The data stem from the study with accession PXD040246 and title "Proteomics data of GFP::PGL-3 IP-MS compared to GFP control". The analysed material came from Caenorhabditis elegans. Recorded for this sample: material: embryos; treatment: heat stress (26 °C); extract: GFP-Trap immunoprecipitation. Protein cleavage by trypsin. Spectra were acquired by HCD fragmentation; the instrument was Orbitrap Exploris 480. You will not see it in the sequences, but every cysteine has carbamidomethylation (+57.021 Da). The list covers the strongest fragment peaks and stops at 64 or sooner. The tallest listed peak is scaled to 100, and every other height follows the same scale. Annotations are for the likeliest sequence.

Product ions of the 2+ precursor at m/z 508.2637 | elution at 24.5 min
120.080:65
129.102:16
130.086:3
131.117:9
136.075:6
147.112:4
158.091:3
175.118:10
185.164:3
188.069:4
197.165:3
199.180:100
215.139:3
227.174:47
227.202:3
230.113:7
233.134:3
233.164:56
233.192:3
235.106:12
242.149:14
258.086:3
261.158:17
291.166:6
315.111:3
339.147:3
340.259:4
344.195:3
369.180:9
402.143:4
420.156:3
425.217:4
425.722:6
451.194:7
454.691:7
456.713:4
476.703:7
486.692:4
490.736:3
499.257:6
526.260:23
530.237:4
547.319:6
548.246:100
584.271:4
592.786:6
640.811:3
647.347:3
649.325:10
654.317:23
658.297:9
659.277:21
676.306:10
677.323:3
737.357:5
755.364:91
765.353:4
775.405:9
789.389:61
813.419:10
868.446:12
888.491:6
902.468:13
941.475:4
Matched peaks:
- 175.118: y1
- 425.217: y3
- 526.260: y4
- 654.317: y5
- 755.364: y6
- 868.446: y7
- 261.158: b2
- 158.091: y1-NH3
- 737.357: y6-H2O
- 369.180: y6-H2O(2+)
- 425.722: y7-H2O(2+)
- 344.195: b3-H2O
- 233.164: a2
- 499.257: precursor-H2O(2+)
- 120.080: F immonium
- 136.075: Y immonium
Best match: FLTQTSYR - 0.99
Modifications: none
Calculated monoisotopic mass: 1014.5134 Da
Backbone bonds with an ion: 6 of 7
Species: Caenorhabditis elegans